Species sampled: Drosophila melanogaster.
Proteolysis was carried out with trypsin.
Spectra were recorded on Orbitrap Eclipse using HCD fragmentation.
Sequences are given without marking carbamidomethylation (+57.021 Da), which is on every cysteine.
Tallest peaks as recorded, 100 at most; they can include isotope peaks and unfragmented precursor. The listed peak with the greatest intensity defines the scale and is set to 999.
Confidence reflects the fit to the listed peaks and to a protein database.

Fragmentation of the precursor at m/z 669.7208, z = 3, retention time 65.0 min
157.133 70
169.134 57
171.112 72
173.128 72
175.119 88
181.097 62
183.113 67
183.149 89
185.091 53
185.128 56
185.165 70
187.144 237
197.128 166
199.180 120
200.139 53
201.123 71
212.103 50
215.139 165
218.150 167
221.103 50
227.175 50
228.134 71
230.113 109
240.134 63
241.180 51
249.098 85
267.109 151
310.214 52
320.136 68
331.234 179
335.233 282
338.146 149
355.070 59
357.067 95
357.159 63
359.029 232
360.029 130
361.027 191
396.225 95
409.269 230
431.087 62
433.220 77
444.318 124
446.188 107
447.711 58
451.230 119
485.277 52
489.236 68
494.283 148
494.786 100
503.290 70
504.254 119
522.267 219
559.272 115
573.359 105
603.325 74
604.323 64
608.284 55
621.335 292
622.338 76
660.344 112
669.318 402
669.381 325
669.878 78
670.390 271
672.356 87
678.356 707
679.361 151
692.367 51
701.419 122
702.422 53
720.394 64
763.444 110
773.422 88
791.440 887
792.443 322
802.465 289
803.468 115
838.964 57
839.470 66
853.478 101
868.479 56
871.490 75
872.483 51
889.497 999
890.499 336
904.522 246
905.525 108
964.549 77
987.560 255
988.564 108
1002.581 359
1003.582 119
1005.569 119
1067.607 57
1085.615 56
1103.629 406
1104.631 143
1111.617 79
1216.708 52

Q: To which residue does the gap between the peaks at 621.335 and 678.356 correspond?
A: The gap comes to 57.021. The residue that fits is glycine (G), residue mass 57.021.

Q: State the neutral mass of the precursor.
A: The m/z less the proton mass (1.00728), all multiplied by 3, is 2006.141 Da.

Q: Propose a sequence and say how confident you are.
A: EHALAVGLLTLSTQEILAK
Confidence in the match: 99%

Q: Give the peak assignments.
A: 889.497 -> y8, 791.440 -> b8, 678.356 -> b7, 1103.629 -> y10, 1002.581 -> y9, 890.499 -> y8 M+1, 792.443 -> b8 M+1, 621.335 -> b6, 802.465 -> y7, 987.560 -> b10-H2O, 904.522 -> b9, 187.144 -> internal LT-CO, 522.267 -> b5, 331.234 -> y3, 218.150 -> y2, 197.128 -> internal LT-H2O, 215.139 -> internal LT, 267.109 -> b2, 679.361 -> b7 M+1, 338.146 -> b3, 494.283 -> b10-H2O++, 1104.631 -> y10 M+1, 444.318 -> y4, 701.419 -> y6, 199.180 -> internal LL-CO, 504.254 -> b5-H2O, 1003.582 -> y9 M+1, 1005.569 -> b10, 451.230 -> b4, 803.468 -> y7 M+1, 660.344 -> b7-H2O, 763.444 -> a8, 230.113 -> internal TQ, 905.525 -> b9 M+1, 988.564 -> b10-H2O M+1, 446.188 -> internal STQE, 573.359 -> y5, 494.786 -> b10-H2O++ M+1, 396.225 -> b8++, 773.422 -> b8-H2O, 249.098 -> b2-H2O, 433.220 -> b4-H2O, 622.338 -> b6 M+1, 871.490 -> y8-H2O, 603.325 -> b6-H2O, 171.112 -> internal AV, 201.123 -> y2-NH3, 228.134 -> internal AVG, 157.133 -> internal AL-CO, 503.290 -> b10++, 320.136 -> b3-H2O, 839.470 -> b16++ M+1, 838.964 -> b16++, 1085.615 -> y10-H2O, 185.128 -> internal AL, 200.139 -> y2-H2O, 702.422 -> y6 M+1, 1216.708 -> y11, 227.175 -> internal LL, 212.103 -> internal TQ-H2O

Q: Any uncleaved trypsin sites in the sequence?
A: Missed cleavages: none.

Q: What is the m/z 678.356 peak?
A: The ion b7 accounts for m/z 678.356: the first 7 residues (EHALAVG), charge 1+.